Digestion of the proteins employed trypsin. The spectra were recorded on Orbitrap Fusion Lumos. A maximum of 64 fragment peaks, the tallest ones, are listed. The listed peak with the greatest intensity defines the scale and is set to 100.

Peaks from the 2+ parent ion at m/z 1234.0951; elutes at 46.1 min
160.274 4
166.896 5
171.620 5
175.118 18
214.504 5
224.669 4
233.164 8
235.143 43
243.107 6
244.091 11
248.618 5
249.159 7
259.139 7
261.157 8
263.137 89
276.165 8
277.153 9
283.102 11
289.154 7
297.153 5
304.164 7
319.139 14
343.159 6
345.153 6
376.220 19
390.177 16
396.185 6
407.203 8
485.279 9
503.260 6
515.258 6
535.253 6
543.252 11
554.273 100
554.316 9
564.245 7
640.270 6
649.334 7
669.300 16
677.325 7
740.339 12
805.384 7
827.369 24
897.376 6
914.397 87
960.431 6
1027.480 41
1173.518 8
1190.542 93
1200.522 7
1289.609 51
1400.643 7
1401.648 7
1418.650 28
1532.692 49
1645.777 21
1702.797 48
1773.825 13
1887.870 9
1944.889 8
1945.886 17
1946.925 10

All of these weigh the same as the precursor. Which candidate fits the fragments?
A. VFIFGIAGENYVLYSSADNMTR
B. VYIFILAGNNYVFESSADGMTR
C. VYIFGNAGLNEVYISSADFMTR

C, VYIFGNAGLNEVYISSADFMTR.

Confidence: 99%
Fragment assignments:
y1: 175.118
internal IF-CO: 233.164
a2: 235.143
internal GNA: 243.107
internal NE: 244.091
internal YI-CO: 249.159
y2-NH3: 259.139
internal IF: 261.157
b2: 263.137
y2: 276.165
internal YI: 277.153
internal FGN: 319.139
internal NEV: 343.159
b3: 376.220
y3-NH3: 390.177
y3: 407.203
y4: 554.273
y5: 669.300
b6-NH3: 677.325
y6: 740.339
b8-NH3: 805.384
y7: 827.369
y8-NH3: 897.376
y8: 914.397
y9: 1027.480
y10-NH3: 1173.518
y10: 1190.542
y11: 1289.609
y12-H2O: 1400.643
y12-H2O M+1: 1401.648
y12: 1418.650
y13: 1532.692
y14: 1645.777
y15: 1702.797
y16: 1773.825
y17: 1887.870
y18: 1944.889
y18 M+1: 1945.886